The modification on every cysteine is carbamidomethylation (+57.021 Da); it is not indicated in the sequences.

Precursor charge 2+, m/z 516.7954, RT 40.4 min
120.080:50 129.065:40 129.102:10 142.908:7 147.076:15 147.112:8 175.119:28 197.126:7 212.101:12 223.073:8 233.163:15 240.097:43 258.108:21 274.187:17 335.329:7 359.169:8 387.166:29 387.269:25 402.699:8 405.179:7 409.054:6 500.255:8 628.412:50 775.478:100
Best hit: EQFIQIVR
Chance of being right: 99%
PTMs: none
Formula: C47H77N13O13
Monoisotopic mass: 1031.5764 Da
Error: -0.1 ppm
Bonds covered: 5 of 7
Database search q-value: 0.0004
Measured neutral mass: 1031.576 Da
Fragment annotation: 775.478 y(6), 120.080 imm. F, 628.412 y(5), 240.097 b(2)-H2O, 387.166 b(3)-H2O, 175.119 y(1), 387.269 y(3), 258.108 b(2), 274.187 y(2), 500.255 b(4)-H2O, 405.179 b(3)

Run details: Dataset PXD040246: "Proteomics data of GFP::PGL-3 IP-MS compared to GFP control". The material is from Caenorhabditis elegans. Conditions of this sample: material: embryos; treatment: heat stress (26 °C); extract: GFP-Trap immunoprecipitation. The proteins were cleaved with trypsin. For these measurements the instrument was Orbitrap Exploris 480 and fragmentation was done by HCD.